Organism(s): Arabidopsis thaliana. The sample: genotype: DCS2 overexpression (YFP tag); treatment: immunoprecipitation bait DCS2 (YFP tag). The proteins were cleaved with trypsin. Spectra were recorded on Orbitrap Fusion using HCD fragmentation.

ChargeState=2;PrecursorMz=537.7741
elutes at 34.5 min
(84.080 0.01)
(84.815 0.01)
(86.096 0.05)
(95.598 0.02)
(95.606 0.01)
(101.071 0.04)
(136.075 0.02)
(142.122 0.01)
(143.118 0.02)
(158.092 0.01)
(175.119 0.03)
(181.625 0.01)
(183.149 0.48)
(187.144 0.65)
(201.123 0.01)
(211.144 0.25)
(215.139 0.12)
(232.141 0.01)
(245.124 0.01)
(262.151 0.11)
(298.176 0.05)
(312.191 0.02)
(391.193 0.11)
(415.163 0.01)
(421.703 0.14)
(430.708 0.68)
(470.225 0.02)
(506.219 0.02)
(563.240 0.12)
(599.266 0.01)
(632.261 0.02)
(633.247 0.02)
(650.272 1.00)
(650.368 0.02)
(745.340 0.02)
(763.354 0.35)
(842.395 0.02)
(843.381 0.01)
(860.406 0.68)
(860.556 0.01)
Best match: TLPLSGDESR
Probability: 99%
Also possible: none
Modified residues: none; Calculated monoisotopic mass: 1073.5353 Da; Precursor error: -1.5 ppm; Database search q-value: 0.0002; Order not fixed by the main ion series: T1-L2
Fragment annotation:
86.096  imm L/I
158.092  y1-NH3
175.119  y1
183.149  LP-CO internal
187.144  a2
201.123  LS internal
211.144  LP internal
215.139  b2
245.124  y2-NH3
262.151  y2
298.176  PLS internal
312.191  b3
391.193  y3
421.703  y8-H2O^2
430.708  y8^2
470.225  PLSGD internal
506.219  y4
563.240  y5
599.266  PLSGDE internal
632.261  y6-H2O
633.247  y6-NH3
650.272  y6
745.340  y7-H2O
763.354  y7
842.395  y8-H2O
843.381  y8-NH3
860.406  y8